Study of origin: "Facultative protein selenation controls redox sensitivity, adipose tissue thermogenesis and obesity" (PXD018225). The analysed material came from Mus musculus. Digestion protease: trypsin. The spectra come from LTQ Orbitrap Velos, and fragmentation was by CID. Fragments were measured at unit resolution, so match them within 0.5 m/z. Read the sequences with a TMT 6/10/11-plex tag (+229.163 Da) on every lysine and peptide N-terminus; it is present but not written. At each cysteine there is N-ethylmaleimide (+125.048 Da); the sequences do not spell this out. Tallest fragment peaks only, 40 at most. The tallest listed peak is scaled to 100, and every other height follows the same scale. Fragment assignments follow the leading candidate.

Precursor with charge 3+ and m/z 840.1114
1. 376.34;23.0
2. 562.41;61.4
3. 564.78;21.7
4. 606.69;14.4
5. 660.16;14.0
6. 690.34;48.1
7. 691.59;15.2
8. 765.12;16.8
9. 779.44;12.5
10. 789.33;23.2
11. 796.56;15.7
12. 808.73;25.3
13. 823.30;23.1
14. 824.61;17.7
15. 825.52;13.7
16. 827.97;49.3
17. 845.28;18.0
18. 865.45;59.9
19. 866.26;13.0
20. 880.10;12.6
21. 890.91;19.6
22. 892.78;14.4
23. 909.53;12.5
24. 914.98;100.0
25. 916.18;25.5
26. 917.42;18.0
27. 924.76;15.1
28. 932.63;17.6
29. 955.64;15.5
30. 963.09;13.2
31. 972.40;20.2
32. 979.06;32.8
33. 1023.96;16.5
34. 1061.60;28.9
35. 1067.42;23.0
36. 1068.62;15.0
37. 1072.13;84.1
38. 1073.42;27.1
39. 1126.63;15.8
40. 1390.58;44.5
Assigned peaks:
376.34 → y1
562.41 → y2
690.34 → y3
789.33 → y4
564.78 → y7^2+
845.28 → b5
1073.42 → b6
1390.58 → b9
808.73 → b11^2+
865.45 → b12^2+
914.98 → b13^2+
979.06 → b14^2+
1072.13 → b15^2+
Proposed peptide: QFVLQCDSDPELVQWK (fairly high, 90%)
Formula: C109[13C]8H178N24[15N]2O33S | Monoisotopic mass: 2517.2979 Da | Precursor error: +5.7 ppm | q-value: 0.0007 | Neutral mass: 2517.312 Da | Order taken from the database: Q1-Q5, D7-D9, P10-E11